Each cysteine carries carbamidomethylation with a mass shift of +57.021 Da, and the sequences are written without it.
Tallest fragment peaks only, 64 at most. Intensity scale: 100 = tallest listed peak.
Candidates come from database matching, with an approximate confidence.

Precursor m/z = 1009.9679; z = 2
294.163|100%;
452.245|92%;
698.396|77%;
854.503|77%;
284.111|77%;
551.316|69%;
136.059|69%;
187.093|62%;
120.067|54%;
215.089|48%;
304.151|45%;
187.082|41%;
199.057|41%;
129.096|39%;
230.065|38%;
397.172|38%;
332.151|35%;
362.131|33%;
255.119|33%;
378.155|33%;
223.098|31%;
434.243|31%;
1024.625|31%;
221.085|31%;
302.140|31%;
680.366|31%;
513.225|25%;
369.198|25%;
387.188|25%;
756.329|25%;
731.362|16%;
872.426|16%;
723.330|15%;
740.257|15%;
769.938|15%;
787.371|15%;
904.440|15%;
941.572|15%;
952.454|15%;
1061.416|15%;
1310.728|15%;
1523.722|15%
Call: DVSYM(+15.99)DS(+79.97)TGLGVFVGTFK
Assignment confidence: 30%
Alternative assignments: DVSYM(+15.99)DST(+79.97)GLGVFVGTFK 15%; DVSY(+79.97)M(+15.99)DSTGLGVFVGTFK 10%
The doubt is over which residue is modified.
Precursor neutral mass: 2017.921 Da
Peak assignments under the best match: 302.140 -> b3, 434.243 -> y4-H2O, 452.245 -> y4, 551.316 -> y5, 680.366 -> y6-H2O, 698.396 -> y6

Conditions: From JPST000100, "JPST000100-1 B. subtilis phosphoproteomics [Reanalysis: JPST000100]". Material from Bacillus subtilis was analysed. The sample: extract: phosphopeptide enrichment. Enzyme: trypsin. Instrument of acquisition: TripleTOF 5600.